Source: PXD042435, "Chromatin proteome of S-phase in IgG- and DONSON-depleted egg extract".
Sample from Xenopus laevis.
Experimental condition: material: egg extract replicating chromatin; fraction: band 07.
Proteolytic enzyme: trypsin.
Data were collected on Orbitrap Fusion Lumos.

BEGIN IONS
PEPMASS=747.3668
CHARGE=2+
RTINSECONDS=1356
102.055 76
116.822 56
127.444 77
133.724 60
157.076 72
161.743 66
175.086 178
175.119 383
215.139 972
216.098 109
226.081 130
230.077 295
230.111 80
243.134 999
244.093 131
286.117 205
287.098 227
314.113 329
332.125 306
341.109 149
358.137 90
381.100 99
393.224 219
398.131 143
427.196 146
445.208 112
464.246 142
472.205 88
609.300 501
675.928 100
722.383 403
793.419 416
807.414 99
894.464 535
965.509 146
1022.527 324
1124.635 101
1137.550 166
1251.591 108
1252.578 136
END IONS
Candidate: LENDGATALSEAFR - confident
Mods: none | Formula: C63H100N18O24 | Calculated monoisotopic mass: 1492.7158 Da | Error: +2.2 ppm | Explained intensity: 71% | Bond coverage: 10 of 13 | Observed mass: 1492.719 Da | Residues the ladder does not order: L1-E2, S10-E11, A12-F13
Annotation:
243.134  b2
215.139  a2
894.464  y8
609.300  y5
793.419  y7
722.383  y6
175.119  y1
1022.527  y10
230.077  int(ND)
287.098  int(NDG)
393.224  y3
1137.550  y11
965.509  y9
244.093  int(EN)
226.081  int(EN-H2O)
216.098  int(EN-CO)
1251.591  y12
358.137  int(NDGA)
472.205  b4
230.111  int(GAT)
102.055  Imm-E